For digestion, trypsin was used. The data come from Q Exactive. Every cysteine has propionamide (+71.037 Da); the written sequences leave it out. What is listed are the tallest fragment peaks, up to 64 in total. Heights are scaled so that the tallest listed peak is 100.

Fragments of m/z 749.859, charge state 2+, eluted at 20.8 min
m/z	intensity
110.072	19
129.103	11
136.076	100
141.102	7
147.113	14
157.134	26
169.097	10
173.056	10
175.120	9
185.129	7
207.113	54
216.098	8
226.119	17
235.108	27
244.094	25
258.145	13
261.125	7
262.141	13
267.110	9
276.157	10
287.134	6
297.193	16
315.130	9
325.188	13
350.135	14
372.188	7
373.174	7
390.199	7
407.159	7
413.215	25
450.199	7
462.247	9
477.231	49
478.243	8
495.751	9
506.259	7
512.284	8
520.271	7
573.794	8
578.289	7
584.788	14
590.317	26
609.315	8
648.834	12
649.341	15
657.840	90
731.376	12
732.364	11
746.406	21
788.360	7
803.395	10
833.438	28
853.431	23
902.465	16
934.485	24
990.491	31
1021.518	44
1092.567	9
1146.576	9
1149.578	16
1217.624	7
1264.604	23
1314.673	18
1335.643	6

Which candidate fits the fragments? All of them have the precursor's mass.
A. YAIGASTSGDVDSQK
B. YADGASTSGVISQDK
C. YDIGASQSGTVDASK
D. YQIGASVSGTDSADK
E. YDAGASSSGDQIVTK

Result: B, YADGASTSGVISQDK. Match counts for b and y ions: 5 for A, 15 for B, 2 for C, 3 for D and 8 for E.

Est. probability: 99%
Fragment matches: y1-H2O (129.103), imm(Y) (136.076), y1 (147.113), int. DG (173.056), a2 (207.113), int. SQ (216.098), b2 (235.108), int. QD (244.094), y2 (262.141), int. ADGA (315.130), b3 (350.135), y3-H2O (372.188), y3-NH3 (373.174), y3 (390.199), b4 (407.159), y4 (477.231), y5 (590.317), y7 (746.406), y8 (833.438), y9 (934.485), y10 (1021.518), y12 (1149.578), y13 (1264.604), y14 (1335.643)